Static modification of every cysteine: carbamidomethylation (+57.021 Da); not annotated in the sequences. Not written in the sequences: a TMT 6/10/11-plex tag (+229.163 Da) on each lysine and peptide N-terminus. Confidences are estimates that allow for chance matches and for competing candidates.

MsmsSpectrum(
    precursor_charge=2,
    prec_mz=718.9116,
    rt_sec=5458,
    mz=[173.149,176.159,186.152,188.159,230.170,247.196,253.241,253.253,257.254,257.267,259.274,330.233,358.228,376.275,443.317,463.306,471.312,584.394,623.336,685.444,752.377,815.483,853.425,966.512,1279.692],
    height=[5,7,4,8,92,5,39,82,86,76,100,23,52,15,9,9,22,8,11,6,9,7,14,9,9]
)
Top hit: QILTECSK
Estimated confidence: 0.99
PTMs: only the fixed ones
Mass error: -1.7 ppm
Matched intensity: 40%
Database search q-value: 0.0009
Protein match: E3 UFM1-protein ligase 1-like N-terminal domain-containing protein (MGAL_10B083508, A0A8B6DA50)
Position in protein: 339-346
Protein's organism: Mytilus galloprovincialis
Neutral mass: 1435.809 Da
Interpreted peaks:
* 230.170 = cleaved tag
* 330.233 = a1
* 358.228 = b1
* 376.275 = y1
* 443.317 = a2
* 463.306 = y2
* 471.312 = b2
* 584.394 = b3
* 623.336 = y3
* 685.444 = b4
* 752.377 = y4
* 853.425 = y5
* 966.512 = y6

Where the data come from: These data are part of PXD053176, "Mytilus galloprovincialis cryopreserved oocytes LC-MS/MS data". This sample is of Mytilus galloprovincialis origin. The sample: material: oocytes; multiplexed conditions: seawater control, DMSO 1.5 M, ethylene glycol 1.5 M, each cryoprotectant with flash freezing or monitored slow freezing; fraction: 5. Protease: trypsin. Acquisition was done on LTQ Orbitrap Elite.